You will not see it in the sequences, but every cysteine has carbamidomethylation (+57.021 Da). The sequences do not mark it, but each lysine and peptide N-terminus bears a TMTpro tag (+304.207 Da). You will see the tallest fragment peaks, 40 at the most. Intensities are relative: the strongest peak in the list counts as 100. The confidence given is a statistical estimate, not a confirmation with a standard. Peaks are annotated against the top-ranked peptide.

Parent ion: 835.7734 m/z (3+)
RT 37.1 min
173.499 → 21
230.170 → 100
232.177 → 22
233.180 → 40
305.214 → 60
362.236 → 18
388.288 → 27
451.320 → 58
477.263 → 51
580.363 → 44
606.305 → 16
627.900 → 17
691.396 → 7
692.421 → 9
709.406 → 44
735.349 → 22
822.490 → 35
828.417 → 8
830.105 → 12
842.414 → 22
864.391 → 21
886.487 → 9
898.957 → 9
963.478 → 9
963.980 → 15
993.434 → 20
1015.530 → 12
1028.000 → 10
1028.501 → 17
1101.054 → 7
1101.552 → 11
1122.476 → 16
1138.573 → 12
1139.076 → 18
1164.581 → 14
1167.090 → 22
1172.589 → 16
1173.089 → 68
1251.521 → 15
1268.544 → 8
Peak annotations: 451.320 is y1, 580.363 is y2, 709.406 is y3, 822.490 is y4, 627.900 is y5++, 692.421 is y6++, 362.236 is b1, 477.263 is b2, 606.305 is b3, 735.349 is b4, 864.391 is b5, 993.434 is b6, 1122.476 is b7, 1251.521 is b8, 842.414 is b9++, 898.957 is b10++, 963.478 is b11++, 1028.000 is b12++, 691.396 is y3-H2O, 830.105 is parent-NH3+++, 305.214 is whole tag, 963.980 is b11++ iso1, 1028.501 is b12++ iso1
Candidates, best first: {"GDEEEEEEKLEEK": "99%"}
Modifications: only the fixed ones
Elemental formula: C88[13C]21H176N18[15N]6O41
Theoretical neutral mass: 2504.2951 Da
Share of listed intensity explained: 57%
Backbone bonds with an ion: 12 of 12
Taxon: Rattus norvegicus
Neutral mass: 2504.298 Da

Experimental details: The origin of the sample is Rattus norvegicus. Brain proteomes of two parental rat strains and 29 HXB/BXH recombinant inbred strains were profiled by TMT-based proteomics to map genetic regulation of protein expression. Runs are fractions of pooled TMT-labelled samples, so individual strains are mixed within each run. Experimental condition: material: whole brain. Proteins were proteolysed with trypsin. Recorded with HCD fragmentation (instrument: Orbitrap Fusion).